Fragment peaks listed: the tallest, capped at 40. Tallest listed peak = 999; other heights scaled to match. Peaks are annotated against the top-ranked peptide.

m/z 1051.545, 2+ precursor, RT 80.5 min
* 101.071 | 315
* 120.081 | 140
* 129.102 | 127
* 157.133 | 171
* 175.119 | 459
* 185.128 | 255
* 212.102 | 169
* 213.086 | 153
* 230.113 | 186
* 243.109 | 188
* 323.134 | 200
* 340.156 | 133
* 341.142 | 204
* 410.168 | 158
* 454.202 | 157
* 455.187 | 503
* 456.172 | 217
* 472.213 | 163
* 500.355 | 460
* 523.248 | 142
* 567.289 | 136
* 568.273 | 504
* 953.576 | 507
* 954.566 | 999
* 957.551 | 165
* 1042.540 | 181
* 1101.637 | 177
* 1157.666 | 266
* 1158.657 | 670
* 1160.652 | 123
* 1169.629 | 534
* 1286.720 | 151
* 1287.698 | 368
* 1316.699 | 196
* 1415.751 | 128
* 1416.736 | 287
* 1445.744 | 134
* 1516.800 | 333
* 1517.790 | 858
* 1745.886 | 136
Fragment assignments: 954.57: y8 | 1517.79: y13 | 1158.66: y10 | 568.27: b5-NH3 | 455.19: b4-NH3 | 500.36: y4 | 175.12: y1 | 1287.70: y11 | 101.07: a1 | 1416.74: y12 | 341.14: b3-NH3 | 243.11: int(QN) | 230.11: b2 | 1042.54: prec-H2O 2+ | 1101.64: y9 | 212.10: b2-H2O | 472.21: b4 | 454.20: b4-H2O | 213.09: b2-NH3 | 120.08: imm. F | 567.29: b5-H2O | 340.16: b3-H2O
Call: QTQNITEEGFPEIN(deam)LLVR
Chance of being right: 98%
Next best: nothing close
Modified residues: deamidation on N14
Share of listed intensity explained: 65%
Bonds covered: 10 of 17
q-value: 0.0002
Stretches of unproven order: Q1-T2, Q3-N4, P11-N14, L15-V17

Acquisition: This one is from Drosophila melanogaster. The enzyme used for digestion was trypsin. Fragmentation by HCD; spectra measured on Q Exactive.